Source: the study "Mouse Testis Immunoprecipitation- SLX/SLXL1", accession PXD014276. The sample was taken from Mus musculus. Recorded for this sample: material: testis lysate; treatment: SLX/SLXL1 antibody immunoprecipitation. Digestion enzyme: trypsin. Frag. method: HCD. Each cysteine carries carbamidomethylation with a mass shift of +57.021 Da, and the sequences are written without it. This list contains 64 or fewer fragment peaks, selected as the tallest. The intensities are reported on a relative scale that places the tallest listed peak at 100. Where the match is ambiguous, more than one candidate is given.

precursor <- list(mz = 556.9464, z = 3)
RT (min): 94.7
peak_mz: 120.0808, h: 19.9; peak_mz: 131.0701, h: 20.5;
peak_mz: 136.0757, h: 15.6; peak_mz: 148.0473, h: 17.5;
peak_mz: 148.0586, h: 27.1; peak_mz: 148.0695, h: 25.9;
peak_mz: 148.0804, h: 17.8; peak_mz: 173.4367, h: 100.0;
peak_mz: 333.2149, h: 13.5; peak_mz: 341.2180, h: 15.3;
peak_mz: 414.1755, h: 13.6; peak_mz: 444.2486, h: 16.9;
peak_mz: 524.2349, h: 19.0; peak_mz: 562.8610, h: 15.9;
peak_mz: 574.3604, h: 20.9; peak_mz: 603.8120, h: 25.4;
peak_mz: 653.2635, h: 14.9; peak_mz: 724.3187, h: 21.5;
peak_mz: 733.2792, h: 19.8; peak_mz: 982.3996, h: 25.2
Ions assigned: y3 (333.2149), y5 (574.3604), b4 (524.2349), b5 (653.2635), b6 (724.3187), b8 (982.3996), y4-17 (444.2486)
Call: WHAEEAEELLQVSK (confidence 0.90)
Mods: none | Mass error: +1.1 ppm | Explained intensity: 28% | Bond coverage: 6 of 13 | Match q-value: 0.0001 | From protein: Coiled-coil domain containing 185 (Ccdc185, Q3V118) | Position in protein: 494-507 | Protein's organism: Mus musculus